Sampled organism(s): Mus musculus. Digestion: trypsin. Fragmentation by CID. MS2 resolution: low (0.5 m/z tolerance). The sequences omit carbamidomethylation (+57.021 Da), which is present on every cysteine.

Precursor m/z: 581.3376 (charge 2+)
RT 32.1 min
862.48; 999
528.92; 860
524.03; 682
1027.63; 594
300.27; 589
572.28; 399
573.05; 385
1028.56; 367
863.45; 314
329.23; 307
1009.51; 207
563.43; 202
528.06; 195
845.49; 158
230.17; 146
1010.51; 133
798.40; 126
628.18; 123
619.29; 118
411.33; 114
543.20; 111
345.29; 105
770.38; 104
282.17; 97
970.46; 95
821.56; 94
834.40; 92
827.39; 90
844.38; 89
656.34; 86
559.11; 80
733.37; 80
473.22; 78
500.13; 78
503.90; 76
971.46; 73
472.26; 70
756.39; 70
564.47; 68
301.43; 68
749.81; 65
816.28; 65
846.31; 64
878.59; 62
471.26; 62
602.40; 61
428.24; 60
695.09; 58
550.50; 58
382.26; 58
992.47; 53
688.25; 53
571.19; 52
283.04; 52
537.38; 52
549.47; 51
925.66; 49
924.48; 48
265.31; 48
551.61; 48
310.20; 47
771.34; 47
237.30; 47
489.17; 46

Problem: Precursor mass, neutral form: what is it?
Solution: Evaluating 2 × (m/z − 1.00728) gives 1160.661 Da.

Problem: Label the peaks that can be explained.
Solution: 300.27 y2 +FK[Label:13C(6)]; 543.20 y4 +NE; 656.34 y5 +I; 770.38 y6 +N; 970.46 y8 +SL; 1027.63 y9 +G; 619.29 b6; 733.37 b7 +N; 862.48 b8 +E; 1009.51 b9 +F; 282.17 y2-H2O; 489.17 b5-NH3; 602.40 b6-NH3; 844.38 b8-H2O; 845.49 b8-NH3; 992.47 b9-NH3; 834.40 a8; 572.28 precursor-H2O^2; 771.34 y6 iso1; 846.31 b8-NH3 iso1; 863.45 b8 iso1; 971.46 y8 iso1; 1028.56 y9 iso1

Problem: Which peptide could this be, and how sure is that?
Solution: K[Label:13C(6)]GSLNINEFK[Label:13C(6)]
Match probability: 99%
Close rivals: nothing close

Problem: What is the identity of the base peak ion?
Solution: The ion b8 accounts for m/z 862.48: the first 8 residues (KGSLNINE), charge 1+.

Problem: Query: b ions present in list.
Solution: b6, b7, b8 and b9.

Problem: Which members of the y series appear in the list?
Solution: y2, y4, y5, y6, y8 and y9.